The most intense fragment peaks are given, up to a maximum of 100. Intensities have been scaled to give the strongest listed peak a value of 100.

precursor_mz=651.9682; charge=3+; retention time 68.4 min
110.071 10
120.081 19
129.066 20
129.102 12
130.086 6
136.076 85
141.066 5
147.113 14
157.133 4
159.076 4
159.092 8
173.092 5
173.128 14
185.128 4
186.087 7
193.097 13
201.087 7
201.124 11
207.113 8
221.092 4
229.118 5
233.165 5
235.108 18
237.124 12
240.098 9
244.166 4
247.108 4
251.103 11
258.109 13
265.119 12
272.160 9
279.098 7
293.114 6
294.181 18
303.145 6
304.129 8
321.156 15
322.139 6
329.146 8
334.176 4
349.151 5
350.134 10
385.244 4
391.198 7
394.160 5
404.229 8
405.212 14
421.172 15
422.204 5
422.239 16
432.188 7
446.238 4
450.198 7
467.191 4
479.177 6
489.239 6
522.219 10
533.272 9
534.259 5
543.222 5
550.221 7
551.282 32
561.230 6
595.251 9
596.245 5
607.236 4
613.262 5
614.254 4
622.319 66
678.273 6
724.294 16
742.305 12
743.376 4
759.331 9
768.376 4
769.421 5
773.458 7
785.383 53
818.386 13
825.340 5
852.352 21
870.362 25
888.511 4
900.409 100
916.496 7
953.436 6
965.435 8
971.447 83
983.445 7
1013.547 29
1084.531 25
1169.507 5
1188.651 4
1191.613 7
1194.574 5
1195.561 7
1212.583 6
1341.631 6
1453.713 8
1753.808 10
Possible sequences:
1) GAGYTYEQLADYAEQFK (0.99)
PTMs: none
Monoisotopic mass: 1952.8792 Da
Error: +1.8 ppm
Share of listed intensity explained: 79%
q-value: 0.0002
Precursor neutral mass: 1952.883 Da
Fragment assignments: 900.409 y7, 136.076 Y immonium, 971.447 y8, 622.319 y5, 785.383 y6, 551.282 y4, 1084.531 y9, 870.362 b8, 852.352 b8-H2O, 129.066 b2, 120.081 F immonium, 235.108 int. YA, 294.181 y2, 724.294 b7-H2O, 422.239 y3, 321.156 a4, 421.172 int. YEQ, 405.212 y3-NH3, 147.113 y1, 193.097 int. GY-CO, 258.109 int. EQ, 237.124 int. YT-CO, 265.119 int. YT, 129.102 y1-H2O, 742.305 b7, 251.103 int. DY-CO, 350.134 int. ADY, 522.219 int. TYEQ, 595.251 b6-H2O, 240.098 int. EQ-H2O, 533.272 y4-H2O, 404.229 y3-H2O, 207.113 int. YA-CO, 329.146 int. AEQ, 304.129 int. GYT-H2O, 965.435 b9-H2O, 201.087 int. AE, 186.087 b3, 983.445 b9, 279.098 int. DY, 1195.561 y10-NH3, 432.188 b5-H2O, 450.198 b5, 1212.583 y10, 322.139 int. GYT, 953.436 y8-H2O, 479.177 int. DYAE, 130.086 y1-NH3, 293.114 int. YE, 1341.631 y11, 394.160 int. TYE, 1169.507 b11, 1194.574 y10-H2O, 534.259 y4-NH3, 173.092 int. AE-CO, 613.262 b6, 349.151 b4, 422.204 a5, 185.128 int. LA, 247.108 int. YT-H2O, 221.092 int. GY, 157.133 int. LA-CO

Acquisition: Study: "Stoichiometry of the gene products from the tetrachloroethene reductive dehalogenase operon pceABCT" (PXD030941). For digestion, trypsin was used. Instrument used: Orbitrap Exploris 480.